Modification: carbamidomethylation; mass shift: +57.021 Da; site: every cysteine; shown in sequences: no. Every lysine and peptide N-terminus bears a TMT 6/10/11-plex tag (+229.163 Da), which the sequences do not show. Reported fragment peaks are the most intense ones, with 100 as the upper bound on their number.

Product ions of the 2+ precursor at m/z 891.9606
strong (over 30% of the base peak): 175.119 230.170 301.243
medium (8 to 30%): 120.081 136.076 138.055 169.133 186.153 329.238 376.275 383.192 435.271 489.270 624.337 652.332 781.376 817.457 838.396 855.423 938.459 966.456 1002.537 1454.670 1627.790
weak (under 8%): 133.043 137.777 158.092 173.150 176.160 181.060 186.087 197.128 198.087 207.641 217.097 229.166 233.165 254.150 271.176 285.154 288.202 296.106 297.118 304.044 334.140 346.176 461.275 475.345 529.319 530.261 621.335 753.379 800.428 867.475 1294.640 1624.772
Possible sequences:
1. VCYEGQPVGEFIR	near certain
Modified residues: only the fixed ones; Precursor mass error: +5.2 ppm; Bonds covered: 10 of 12; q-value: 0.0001; From protein: Glycerol-3-phosphate dehydrogenase [NAD(+)], cytoplasmic (Gpd1, P13707); Location: 328-340; Residues whose order the peaks leave open: P7-V8, G9-E10
Peak assignments:
230.170 → tag ion
175.119 → y1
301.243 → a1
966.456 → b6
329.238 → b1
489.270 → b2
781.376 → b4
120.081 → F immonium
136.076 → Y immonium
817.457 → y7
1002.537 → y9
169.133 → internal PV-28
435.271 → y3
938.459 → a6
383.192 → internal PVGE
838.396 → b5
1454.670 → y12
652.332 → b3
624.337 → a3
254.150 → internal PVG
1294.640 → y11
158.092 → y1-17
334.140 → internal GEF
753.379 → a4
197.128 → internal PV
271.176 → y2-17
621.335 → y5
800.428 → y7-17
530.261 → internal PVGEF
461.275 → a2
186.087 → internal GQ
133.043 → C(cam) immonium
288.202 → y2

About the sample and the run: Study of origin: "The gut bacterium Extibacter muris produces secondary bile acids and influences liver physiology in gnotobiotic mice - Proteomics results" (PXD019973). Material from Mus musculus was analysed. Recorded for this sample: material: liver. Protease for the digest: trypsin. The mass spectrometer used for acquisition was Q Exactive HF.